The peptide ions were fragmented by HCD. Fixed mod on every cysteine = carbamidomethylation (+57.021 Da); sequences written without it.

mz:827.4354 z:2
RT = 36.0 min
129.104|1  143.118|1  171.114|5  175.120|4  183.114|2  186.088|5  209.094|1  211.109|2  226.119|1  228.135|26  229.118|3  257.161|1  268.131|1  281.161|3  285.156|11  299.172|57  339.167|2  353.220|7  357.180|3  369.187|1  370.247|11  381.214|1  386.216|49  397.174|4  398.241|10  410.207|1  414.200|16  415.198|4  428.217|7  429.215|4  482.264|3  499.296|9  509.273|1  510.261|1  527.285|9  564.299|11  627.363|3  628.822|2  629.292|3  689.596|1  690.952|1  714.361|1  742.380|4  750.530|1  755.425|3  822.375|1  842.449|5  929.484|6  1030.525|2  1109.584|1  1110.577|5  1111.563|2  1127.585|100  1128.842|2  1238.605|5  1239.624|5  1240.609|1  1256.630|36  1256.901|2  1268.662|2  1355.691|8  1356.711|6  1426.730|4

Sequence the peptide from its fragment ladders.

The precursor at m/z 827.4354 with charge 2+ has a neutral mass of 1652.856 Da.

y series, read from the C-terminus, beginning at water plus a proton (19.018):
y1 175.120: +156.102 = R
y3 386.216: +211.096 = a gap that may be N + P (this step gives no order)
y4 499.296: +113.080 = L/I
y5 627.363: +128.067 = Q
y6 755.425: +128.062 = Q
y7 842.449: +87.024 = S
y8 929.484: +87.035 = S
y9 1030.525: +101.041 = T
y10 1127.585: +97.060 = P
y11 1256.630: +129.045 = E
y12 1355.691: +99.061 = V
y13 1426.730: +71.039 = A
Last y ion to whole peptide (MH+): 227.13 = a gap that may be A + R, or L/I + N, or Q + V (this step gives no order)

Reading from the N-terminal end, the b series starts at a proton (1.007):
b2 228.135: +227.128 = a gap that may be A + R, or L/I + N, or Q + V (this step gives no order)
b3 299.172: +71.037 = A
b4 398.241: +99.069 = V
b5 527.285: +129.044 = E
b? 1268.662: +741.377 = a stretch of undetermined residues
Subtract the last b ion from the whole peptide (MH+, less water): 367.19 = a stretch of undetermined residues

So far the sequence reads [gap 227.128]AVEPTSSQQL[gap 211.096]R, with masses in place of the unread parts. I and L are not distinguished.

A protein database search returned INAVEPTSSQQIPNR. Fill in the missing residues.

Gap 227.128 -> IN (227.127)
Gap 211.096 -> PN (211.096)
The peptide's calculated mass is 1652.848 Da.

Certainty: 0.99
Ions assigned: 143.118 int AV-CO; 171.114 int AV; 175.120 y1; 186.088 int NA; 211.109 b2-NH3; 228.135 b2; 229.118 int VE; 281.161 b3-H2O; 285.156 int NAV; 299.172 b3; 369.187 y3-NH3; 370.247 a4; 381.214 b4-NH3; 386.216 y3; 398.241 b4; 414.200 int NAVE; 499.296 y4; 509.273 b5-H2O; 510.261 b5-NH3; 527.285 b5; 564.299 y10(2+); 627.363 y5; 628.822 y11(2+); 629.292 int PTSSQQ; 755.425 y6; 842.449 y7; 929.484 y8; 1030.525 y9; 1109.584 y10-H2O; 1127.585 y10; 1238.605 y11-H2O; 1256.630 y11; 1268.662 b12; 1355.691 y12; 1426.730 y13